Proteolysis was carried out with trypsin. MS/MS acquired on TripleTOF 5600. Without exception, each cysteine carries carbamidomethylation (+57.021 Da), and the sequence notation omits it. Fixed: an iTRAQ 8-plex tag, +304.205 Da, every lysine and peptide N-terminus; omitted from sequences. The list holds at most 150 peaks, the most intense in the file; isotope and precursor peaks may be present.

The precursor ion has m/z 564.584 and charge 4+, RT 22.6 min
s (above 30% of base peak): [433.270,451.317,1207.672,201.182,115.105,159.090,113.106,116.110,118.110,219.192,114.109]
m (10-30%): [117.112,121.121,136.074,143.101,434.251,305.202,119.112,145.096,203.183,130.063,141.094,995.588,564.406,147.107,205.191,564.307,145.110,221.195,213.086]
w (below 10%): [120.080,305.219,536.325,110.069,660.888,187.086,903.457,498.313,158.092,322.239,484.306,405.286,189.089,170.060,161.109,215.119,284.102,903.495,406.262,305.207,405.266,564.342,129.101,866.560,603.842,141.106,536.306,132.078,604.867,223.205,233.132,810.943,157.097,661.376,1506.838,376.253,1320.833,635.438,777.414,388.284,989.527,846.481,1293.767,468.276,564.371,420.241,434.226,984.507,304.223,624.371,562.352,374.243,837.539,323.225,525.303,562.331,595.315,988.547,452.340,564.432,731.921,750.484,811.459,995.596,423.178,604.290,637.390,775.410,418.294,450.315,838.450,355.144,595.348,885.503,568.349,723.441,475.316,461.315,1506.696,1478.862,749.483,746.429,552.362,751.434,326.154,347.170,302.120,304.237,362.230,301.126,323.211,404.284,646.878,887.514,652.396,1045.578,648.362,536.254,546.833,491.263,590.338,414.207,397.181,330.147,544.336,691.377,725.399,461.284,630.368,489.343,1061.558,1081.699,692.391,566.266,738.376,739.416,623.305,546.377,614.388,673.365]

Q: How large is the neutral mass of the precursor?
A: M = (m/z − 1.00728) × 4 = 2254.307 Da.

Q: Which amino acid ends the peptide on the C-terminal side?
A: Lysine [K].

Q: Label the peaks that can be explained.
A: 451.32 y1, 635.44 y3, 749.48 y4, 468.28 y5 2+, 434.25 b1, 866.56 b2, 995.60 b3, 546.83 b4 2+, 1207.67 b5, 660.89 b6 2+, 1506.84 b7, 810.94 b8 2+, 595.35 b5-H2O 2+, 406.26 a1, 159.09 immonium W, 113.11 reporter ion, 114.11 reporter ion, 115.11 reporter ion, 116.11 reporter ion, 117.11 reporter ion, 118.11 reporter ion, 119.11 reporter ion, 121.12 reporter ion

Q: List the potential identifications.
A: EKEPDIWNAIK
Posterior probability: 99%

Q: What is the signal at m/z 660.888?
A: You are looking at b6 2+ at m/z 660.888, which corresponds to the first 6 residues (EKEPDI), charge 2+.

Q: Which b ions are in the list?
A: b1, b2, b3, b4, b5, b6, b7 and b8.

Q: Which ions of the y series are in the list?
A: y1, y3, y4 and y5.

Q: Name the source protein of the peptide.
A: phosphoenolpyruvate carboxykinase (ATP) (Ahy_A08g038631, A0A445BU86), residues 428 to 438; number of other genes with the same peptide: 1.